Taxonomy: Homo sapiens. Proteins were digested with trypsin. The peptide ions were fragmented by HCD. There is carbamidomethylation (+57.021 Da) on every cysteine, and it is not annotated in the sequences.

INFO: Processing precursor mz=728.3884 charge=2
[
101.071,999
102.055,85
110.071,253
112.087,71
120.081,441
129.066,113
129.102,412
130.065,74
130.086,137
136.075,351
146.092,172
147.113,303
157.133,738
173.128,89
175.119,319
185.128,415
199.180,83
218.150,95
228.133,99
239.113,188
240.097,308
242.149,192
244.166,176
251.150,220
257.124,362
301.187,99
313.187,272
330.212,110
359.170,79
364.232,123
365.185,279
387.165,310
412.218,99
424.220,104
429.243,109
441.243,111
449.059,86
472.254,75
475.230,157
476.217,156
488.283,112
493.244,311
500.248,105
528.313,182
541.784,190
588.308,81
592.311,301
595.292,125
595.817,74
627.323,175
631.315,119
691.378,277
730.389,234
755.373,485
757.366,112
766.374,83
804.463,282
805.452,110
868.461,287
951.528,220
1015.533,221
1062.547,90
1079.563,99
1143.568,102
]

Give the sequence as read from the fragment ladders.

A neutral mass of 1454.762 Da follows from the precursor at m/z 728.3884 with charge 2+.

The y ions, taken from the C-terminus, build up from water plus a proton (19.018):
y1 147.113: +128.095 = K
y2 218.150: +71.037 = A
y3 365.185: +147.035 = M(+15.99)
y4 493.244: +128.059 = Q
y5 592.311: +99.067 = V
y6 755.373: +163.062 = Y
y7 868.461: +113.088 = L/I
y8 1015.533: +147.072 = F
Remaining mass between the last y ion and MH+: 440.24 = a gap, left open

From the N-terminus, the b series, with one proton (1.007) as its origin:
b2 185.128: +184.121 = a gap (could be A + L/I, in either order)
b3 313.187: +128.059 = Q
b4 441.243: +128.056 = Q
b5 588.308: +147.065 = F

Sequence with mass gaps: [184.121]QQFLYVQM(+15.99)AK. L is written for L/I.

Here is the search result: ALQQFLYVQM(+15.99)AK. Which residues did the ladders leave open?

AL accounts for the 184.121 gap (calc. 184.121).
Its calculated mass is 1454.759 Da, and the precursor gives 1454.762.

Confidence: confident
Fragment assignments: 101.07 [imm Q]; 120.08 [imm F]; 129.10 [y1-H2O]; 130.09 [y1-NH3]; 136.08 [imm Y]; 147.11 [y1]; 157.13 [a2]; 185.13 [b2]; 218.15 [y2]; 301.19 [y3-CH4SO]; 313.19 [b3]; 365.19 [y3]; 424.22 [b4-NH3]; 429.24 [y4-CH4SO]; 441.24 [b4]; 475.23 [y4-H2O]; 476.22 [y4-NH3]; 493.24 [y4]; 528.31 [y5-CH4SO]; 588.31 [b5]; 592.31 [y5]; 691.38 [y6-CH4SO]; 755.37 [y6]; 804.46 [y7-CH4SO]; 868.46 [y7]; 951.53 [y8-CH4SO]; 1015.53 [y8]